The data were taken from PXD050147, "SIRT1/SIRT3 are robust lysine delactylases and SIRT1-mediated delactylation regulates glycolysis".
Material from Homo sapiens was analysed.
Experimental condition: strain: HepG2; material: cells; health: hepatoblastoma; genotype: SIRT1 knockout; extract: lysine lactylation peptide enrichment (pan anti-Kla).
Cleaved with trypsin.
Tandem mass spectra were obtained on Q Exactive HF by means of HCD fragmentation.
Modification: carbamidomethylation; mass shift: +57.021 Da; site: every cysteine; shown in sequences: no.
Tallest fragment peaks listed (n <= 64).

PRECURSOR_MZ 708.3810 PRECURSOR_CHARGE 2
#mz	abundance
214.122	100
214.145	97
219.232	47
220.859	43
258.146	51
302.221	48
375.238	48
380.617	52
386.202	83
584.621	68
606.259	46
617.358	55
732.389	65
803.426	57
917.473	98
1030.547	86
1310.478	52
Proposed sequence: K(+72.02)GQLNADEISLR (fairly high)
Molecular formula: C59H102N18O22
Mass error: +4.1 ppm
Explained intensity: 49%
Protein match: Eukaryotic translation initiation factor 4 gamma 2 (EIF4G2, P78344)
Species: Homo sapiens
Measured neutral mass: 1414.747 Da
Order taken from the database: K1-G2, E8-I9, S10-R12
Peak labels: 258.146 b2; 375.238 y3; 386.202 b3; 617.358 y5; 732.389 y6; 803.426 y7; 917.473 y8; 1030.547 y9